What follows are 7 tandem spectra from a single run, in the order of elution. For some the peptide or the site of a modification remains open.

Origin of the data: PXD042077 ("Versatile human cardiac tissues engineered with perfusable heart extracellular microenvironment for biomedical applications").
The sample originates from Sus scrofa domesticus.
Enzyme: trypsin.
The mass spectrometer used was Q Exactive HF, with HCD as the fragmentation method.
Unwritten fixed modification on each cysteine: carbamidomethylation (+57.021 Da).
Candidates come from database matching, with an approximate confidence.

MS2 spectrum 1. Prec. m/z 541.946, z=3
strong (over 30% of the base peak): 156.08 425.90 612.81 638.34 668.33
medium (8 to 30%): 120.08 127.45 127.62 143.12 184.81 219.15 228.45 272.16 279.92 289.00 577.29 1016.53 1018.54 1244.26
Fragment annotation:
| m/z | ion |
|---|---|
| 156.08 | y1 +H |
| 1016.53 | y9 |
| 577.29 | y10 2+ +H |
| 612.81 | y11 2+ +A |
| 272.16 | b3 +TGL |
| 668.33 | y12-NH3 2+ |
Sequence: TGLQAHVWRPGAGHH (0.90)
Formula: C72H106N26O18 | Explained intensity: 46%

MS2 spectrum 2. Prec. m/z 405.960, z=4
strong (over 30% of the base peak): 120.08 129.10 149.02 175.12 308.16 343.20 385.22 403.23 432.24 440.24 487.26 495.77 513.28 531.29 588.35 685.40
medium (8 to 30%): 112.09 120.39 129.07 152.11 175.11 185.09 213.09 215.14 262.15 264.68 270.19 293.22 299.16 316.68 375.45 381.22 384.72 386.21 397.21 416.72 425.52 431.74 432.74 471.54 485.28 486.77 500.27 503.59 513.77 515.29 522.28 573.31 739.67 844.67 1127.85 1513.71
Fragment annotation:
| m/z | ion |
|---|---|
| 175.12 | y1 +R |
| 403.23 | y3 +ID |
| 588.35 | y5 +GK |
| 685.40 | y6 +P |
| 343.20 | y6 2+ |
| 416.72 | y7 2+ +M[+15.9949] |
| 270.19 | b2 +IR |
| 385.22 | b3 +D |
| 513.28 | b4 +Q |
| 384.72 | y7-CH4SO 2+ |
| 485.28 | a4 |
| 112.09 | Imm-R-NH3 |
| 120.08 | Imm-F |
Sequence: IRDQFEM[+15.9949]PGKIDR (0.99)
Formula: C69H113N21O22S | Explained intensity: 40%

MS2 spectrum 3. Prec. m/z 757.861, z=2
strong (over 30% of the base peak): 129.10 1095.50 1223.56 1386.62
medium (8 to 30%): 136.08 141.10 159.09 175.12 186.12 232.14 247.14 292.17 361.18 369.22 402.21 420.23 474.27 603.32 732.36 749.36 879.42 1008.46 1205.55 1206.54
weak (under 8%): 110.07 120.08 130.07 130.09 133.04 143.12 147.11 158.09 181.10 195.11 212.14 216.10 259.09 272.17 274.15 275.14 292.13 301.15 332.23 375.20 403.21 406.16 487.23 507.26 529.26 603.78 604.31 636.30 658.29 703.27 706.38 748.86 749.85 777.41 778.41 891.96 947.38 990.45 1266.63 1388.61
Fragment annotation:
| m/z | ion |
|---|---|
| 175.12 | y1 +R |
| 232.14 | y2 +G |
| 361.18 | y3 +E |
| 474.27 | y4 +I |
| 603.32 | y5 +E |
| 732.36 | y6 +E |
| 879.42 | y7 +F |
| 1008.46 | y8 +E |
| 1095.50 | y9 +S |
| 1223.56 | y10 +Q |
| 1386.62 | y11 +Y |
| 292.17 | b2 +KY |
| 420.23 | b3 +Q |
| 507.26 | b4 +S |
| 636.30 | b5 +E |
| 158.09 | y1-NH3 |
| 990.45 | y8-H2O |
| 1205.55 | y10-H2O |
| 1206.54 | y10-NH3 |
| 274.15 | b2-H2O |
| 275.14 | b2-NH3 |
| 402.21 | b3-H2O |
| 748.86 | parent-H2O 2+ |
| 216.10 | int QS |
| 259.09 | int EE |
| 292.13 | int YQ |
| 406.16 | int EFE |
| 120.08 | Imm-F |
| 136.08 | Imm-Y |
Sequence: KYQSEFEEIEGR (0.99)
Formula: C66H99N17O24 | Explained intensity: 55%
Further peaks fit a co-eluting peptide: HRMDACCCSVGAAWGTEECEECPPR, 4+, precursor 757.05. Ions: y2 272.17, y3 369.22, y4 529.26, y5 658.29, y7 947.38

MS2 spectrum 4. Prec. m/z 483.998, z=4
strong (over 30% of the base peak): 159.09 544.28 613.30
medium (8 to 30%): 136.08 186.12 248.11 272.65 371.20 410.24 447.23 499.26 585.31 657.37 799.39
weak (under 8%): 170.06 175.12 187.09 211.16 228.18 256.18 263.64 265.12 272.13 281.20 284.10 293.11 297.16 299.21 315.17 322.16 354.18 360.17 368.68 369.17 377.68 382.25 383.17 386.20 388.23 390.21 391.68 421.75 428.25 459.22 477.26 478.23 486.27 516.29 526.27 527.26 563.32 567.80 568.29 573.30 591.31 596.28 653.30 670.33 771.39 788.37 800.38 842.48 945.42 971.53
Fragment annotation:
| m/z | ion |
|---|---|
| 175.12 | y1 +R |
| 390.21 | y3 +TN |
| 447.23 | y4 +G |
| 544.28 | y5 +P |
| 272.65 | y5 2+ |
| 657.37 | y6 +I |
| 842.48 | y8 +GK |
| 421.75 | y8 2+ |
| 971.53 | y9 +E |
| 486.27 | y9 2+ |
| 567.80 | y10 2+ +Y |
| 256.18 | b2 +RV |
| 371.20 | b3 +D |
| 499.26 | b4 +Q |
| 613.30 | b5 +N |
| 799.39 | b6 +W |
| 272.13 | y2-NH3 |
| 526.27 | y5-H2O |
| 527.26 | y5-NH3 |
| 263.64 | y5-H2O 2+ |
| 477.26 | y9-H2O 2+ |
| 354.18 | b3-NH3 |
| 596.28 | b5-NH3 |
| 391.68 | b6-NH3 2+ |
| 945.42 | b7-NH3 |
| 228.18 | a2 |
| 585.31 | a5 |
| 771.39 | a6 |
| 186.12 | int GK |
| 265.12 | int YE-CO |
| 293.11 | int YE |
| 297.16 | int EGK-H2O |
| 299.21 | int GKI |
| 315.17 | int EGK |
| 428.25 | int EGKI |
| 136.08 | Imm-Y |
| 159.09 | Imm-W |
Sequence: RVDQNWYEGKIPGTNR (0.99)
Formula: C84H129N27O26 | Explained intensity: 80%

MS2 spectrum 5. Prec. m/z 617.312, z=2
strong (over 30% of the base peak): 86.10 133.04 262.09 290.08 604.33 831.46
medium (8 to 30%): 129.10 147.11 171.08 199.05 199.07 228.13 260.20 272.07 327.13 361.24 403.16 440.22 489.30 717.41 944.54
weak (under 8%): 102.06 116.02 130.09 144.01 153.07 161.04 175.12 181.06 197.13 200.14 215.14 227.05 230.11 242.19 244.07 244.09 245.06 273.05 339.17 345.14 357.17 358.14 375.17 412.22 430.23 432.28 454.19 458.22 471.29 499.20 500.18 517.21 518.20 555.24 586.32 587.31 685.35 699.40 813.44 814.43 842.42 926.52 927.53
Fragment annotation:
| m/z | ion |
|---|---|
| 147.11 | y1 +K |
| 260.20 | y2 +L |
| 361.24 | y3 +T |
| 717.41 | y7 |
| 831.46 | y8 +N |
| 944.54 | y9 +L |
| 290.08 | b2 +CE |
| 403.16 | b3 +L |
| 517.21 | b4 +N |
| 129.10 | y1-H2O |
| 130.09 | y1-NH3 |
| 242.19 | y2-H2O |
| 699.40 | y7-H2O |
| 813.44 | y8-H2O |
| 814.43 | y8-NH3 |
| 926.52 | y9-H2O |
| 272.07 | b2-H2O |
| 499.20 | b4-H2O |
| 500.18 | b4-NH3 |
| 133.04 | a1 |
| 262.09 | a2 |
| 375.17 | a3 |
| 197.13 | int TL-H2O |
| 200.14 | int LN-CO |
| 215.14 | int TL |
| 228.13 | int LN |
| 86.10 | Imm-L/I |
| 102.06 | Imm-E |
Sequence: CELNSAPTTLK (0.75) / none of these (0.25)

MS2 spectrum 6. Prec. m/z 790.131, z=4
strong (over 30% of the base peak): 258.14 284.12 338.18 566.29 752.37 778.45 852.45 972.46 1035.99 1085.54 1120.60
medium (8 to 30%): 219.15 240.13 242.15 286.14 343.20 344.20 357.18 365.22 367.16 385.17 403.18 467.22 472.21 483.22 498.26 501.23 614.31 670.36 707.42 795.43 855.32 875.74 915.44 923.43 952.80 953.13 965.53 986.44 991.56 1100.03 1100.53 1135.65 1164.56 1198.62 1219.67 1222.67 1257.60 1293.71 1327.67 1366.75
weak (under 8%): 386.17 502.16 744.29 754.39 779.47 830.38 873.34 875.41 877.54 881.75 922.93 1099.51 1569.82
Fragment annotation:
| m/z | ion |
|---|---|
| 338.18 | y2 +YR |
| 467.22 | y3 +E |
| 566.29 | y4 +V |
| 752.37 | y5 +W |
| 915.44 | y6 +Y |
| 972.46 | y7 +G |
| 1085.54 | y8 +L |
| 1198.62 | y9 +I |
| 1327.67 | y10 +E |
| 1569.82 | y13 +GGK |
| 922.93 | y15 2+ +CD |
| 1035.99 | y17 2+ +PE |
| 1100.03 | y18 2+ +K |
| 1164.56 | y19 2+ +E |
| 1257.60 | y20 2+ +W |
| 952.80 | y23 3+ +TLQ |
| 403.18 | b4 |
| 284.12 | b3-H2O |
| 385.17 | b4-H2O |
| 498.26 | b5-H2O |
| 240.13 | int EK-H2O |
| 242.15 | int LQ |
| 258.14 | int EK |
| 343.20 | int TLQ |
| 502.16 | int PECD |
| 923.43 | y15 2+ 13C |
| 953.13 | y23 3+ 13C |
| 1100.53 | y18 2+ 13C |
Sequence: DSVTLQWEKPECDGGKEILGYWVEYR (0.99)
Formula: C142H209N35O45S | Explained intensity: 59%
Further peaks fit a co-eluting peptide: ITFVENVATLQFAK, 2+, precursor 790.94. Ions: y3 365.22, y7 778.45, y9 991.56, y10 1120.60, y11 1219.67, y12 1366.75

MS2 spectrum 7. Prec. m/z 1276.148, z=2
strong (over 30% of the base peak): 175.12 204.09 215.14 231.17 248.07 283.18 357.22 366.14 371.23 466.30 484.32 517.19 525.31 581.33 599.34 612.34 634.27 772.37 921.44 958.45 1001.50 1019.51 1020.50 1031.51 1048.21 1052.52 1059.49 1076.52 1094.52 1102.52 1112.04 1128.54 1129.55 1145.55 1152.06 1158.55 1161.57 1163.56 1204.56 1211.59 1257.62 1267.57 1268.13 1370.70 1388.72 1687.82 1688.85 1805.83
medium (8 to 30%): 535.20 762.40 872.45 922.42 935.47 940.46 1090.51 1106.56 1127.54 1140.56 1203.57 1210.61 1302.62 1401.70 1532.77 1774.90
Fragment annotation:
| m/z | ion |
|---|---|
| 231.17 | y2 +VL |
| 1106.56 | y9 |
| 1388.72 | y12 +PGK |
| 1532.77 | y14 +GS |
| 371.23 | b3 +ELK |
| 484.32 | b4 +L |
| 599.34 | b5 +D |
| 762.40 | b6 +Y |
| 1019.51 | b8 +QE |
| 1076.52 | b9 +G |
| 1163.56 | b10 +S |
| 1687.82 | b15 |
| 1774.90 | b16 +S |
| 1210.61 | b21 2+ |
| 1370.70 | y12-H2O |
| 466.30 | b4-H2O |
| 581.33 | b5-H2O |
| 872.45 | b7-H2O |
| 1001.50 | b8-H2O |
| 1059.49 | b9-NH3 |
| 1145.55 | b10-H2O |
| 1102.52 | b19-H2O 2+ |
| 1152.06 | b20-H2O 2+ |
| 215.14 | a2 |
| 248.07 | int SC |
| 283.18 | int PGK |
| 357.22 | int KLD |
| 525.31 | int PGKEI |
| 535.20 | int SCWT |
| 612.34 | int PGKEIS |
Sequence: ELKLDYQEGSPGKEISCWTVVL (0.99)
Formula: C114H179N27O37S | Explained intensity: 49%